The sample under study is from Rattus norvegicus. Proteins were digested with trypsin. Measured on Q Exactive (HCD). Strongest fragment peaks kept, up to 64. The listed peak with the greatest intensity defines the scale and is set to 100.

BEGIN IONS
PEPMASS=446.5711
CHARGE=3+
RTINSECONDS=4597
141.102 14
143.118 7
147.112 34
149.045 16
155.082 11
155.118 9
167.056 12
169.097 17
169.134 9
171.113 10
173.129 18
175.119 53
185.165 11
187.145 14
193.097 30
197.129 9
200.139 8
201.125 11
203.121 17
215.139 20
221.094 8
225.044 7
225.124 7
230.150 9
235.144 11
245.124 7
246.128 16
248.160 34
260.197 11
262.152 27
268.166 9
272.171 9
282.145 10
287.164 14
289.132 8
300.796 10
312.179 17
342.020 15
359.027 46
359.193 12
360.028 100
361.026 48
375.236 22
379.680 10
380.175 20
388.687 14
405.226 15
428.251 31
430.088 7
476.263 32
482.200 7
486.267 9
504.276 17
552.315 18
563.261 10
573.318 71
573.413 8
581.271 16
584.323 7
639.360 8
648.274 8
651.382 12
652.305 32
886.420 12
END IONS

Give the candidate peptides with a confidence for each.
#1 AEHGSVALPAVMR | 0.99

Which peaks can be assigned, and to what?
573.318 → y5
175.119 → y1
476.263 → y4
652.305 → b7
203.121 → y3++
581.271 → b6
405.226 → y3
287.164 → y5++
563.261 → b6-H2O
268.166 → int(PAV)
289.132 → y2-NH3
482.200 → b5